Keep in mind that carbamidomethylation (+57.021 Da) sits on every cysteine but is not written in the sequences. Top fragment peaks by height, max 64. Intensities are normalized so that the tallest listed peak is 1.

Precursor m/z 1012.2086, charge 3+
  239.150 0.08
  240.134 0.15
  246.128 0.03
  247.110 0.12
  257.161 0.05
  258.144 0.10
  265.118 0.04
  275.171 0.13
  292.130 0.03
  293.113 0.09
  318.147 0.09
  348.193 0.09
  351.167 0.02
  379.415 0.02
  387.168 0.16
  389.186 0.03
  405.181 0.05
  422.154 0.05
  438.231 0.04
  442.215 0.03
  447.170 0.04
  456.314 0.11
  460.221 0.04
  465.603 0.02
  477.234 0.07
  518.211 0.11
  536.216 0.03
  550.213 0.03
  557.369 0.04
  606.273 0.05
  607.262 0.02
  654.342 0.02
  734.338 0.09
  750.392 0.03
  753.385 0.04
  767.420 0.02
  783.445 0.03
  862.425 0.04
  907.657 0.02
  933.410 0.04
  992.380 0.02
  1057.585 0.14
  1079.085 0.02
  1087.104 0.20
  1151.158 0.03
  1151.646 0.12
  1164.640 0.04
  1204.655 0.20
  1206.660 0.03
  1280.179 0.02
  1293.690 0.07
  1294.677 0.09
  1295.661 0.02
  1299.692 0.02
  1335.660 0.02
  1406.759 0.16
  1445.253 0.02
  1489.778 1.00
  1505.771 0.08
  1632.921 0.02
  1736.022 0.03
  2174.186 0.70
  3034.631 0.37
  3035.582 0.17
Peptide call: LAYEEQKPINESLLIELLRSEQYQK
Probability: 90%
Could also be: nothing close
PTMs: none
Chemical formula: C136H220N34O44
Calculated mass: 3033.6023 Da
Precursor mass error: +0.6 ppm
Bonds covered: 11 of 24
From protein: Putative Metal dependent phosphohydrolase (NVIE_009170, A0A060HPK5)
Precursor neutral mass: 3033.604 Da
Residues whose order the peaks leave open: L1-Y3, P8-S12, L17-Q22, Q24-K25
Annotation:
m/z 275.171: y2
m/z 438.231: y3
m/z 1164.640: y9
m/z 1293.690: y10
m/z 1406.759: y11
m/z 1632.921: y13
m/z 1087.104: y18++
m/z 1151.158: y19++
m/z 348.193: b3
m/z 477.234: b4
m/z 606.273: b5
m/z 734.338: b6
m/z 862.425: b7
m/z 257.161: y2-H2O
m/z 258.144: y2-NH3
m/z 1206.660: y20-NH3++

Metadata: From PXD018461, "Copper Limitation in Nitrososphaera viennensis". The specimen is from Nitrososphaera viennensis EN76. Conditions of this sample: strain: EN76; material: cells; treatment: copper limitation (TETA chelator); time: 13 days; extract: TRIzol protein extract. enzyme=trypsin. Which instrument? Q Exactive Plus. The software merged each recognised isotope cluster into one peak at charge 1.